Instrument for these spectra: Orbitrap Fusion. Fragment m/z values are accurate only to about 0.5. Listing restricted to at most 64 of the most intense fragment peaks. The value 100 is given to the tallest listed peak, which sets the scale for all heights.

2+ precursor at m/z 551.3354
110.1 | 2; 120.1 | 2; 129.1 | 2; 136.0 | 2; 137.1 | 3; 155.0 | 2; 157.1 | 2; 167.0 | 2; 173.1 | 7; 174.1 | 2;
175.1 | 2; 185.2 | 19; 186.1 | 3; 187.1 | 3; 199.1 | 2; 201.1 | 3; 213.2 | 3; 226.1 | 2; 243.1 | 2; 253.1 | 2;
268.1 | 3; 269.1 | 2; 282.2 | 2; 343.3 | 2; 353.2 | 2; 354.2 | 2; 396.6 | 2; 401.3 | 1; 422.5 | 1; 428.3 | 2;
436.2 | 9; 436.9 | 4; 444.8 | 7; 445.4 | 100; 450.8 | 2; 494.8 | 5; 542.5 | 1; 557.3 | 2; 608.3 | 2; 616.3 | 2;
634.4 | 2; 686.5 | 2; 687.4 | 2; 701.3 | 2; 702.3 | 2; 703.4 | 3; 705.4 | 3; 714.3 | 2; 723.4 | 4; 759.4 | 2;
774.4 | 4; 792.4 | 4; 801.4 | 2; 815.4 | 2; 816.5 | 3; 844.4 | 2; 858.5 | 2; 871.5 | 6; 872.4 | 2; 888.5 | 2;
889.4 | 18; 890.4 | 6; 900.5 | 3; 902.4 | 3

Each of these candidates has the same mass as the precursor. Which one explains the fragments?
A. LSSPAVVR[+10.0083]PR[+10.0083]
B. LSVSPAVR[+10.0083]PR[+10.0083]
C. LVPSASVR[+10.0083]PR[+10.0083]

Answer: C
Number of matched b and y ions: 5 for A, 6 for B and 11 for C.

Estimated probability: 99%
Ion assignments:
705.4 y6
889.4 y8
445.4 y8 2+
494.8 y9 2+
213.2 b2
687.4 y6-H2O
774.4 y7-H2O
871.5 y8-H2O
436.2 y8-H2O 2+
900.5 b9-NH3
185.2 a2 or y1
890.4 y8 isotope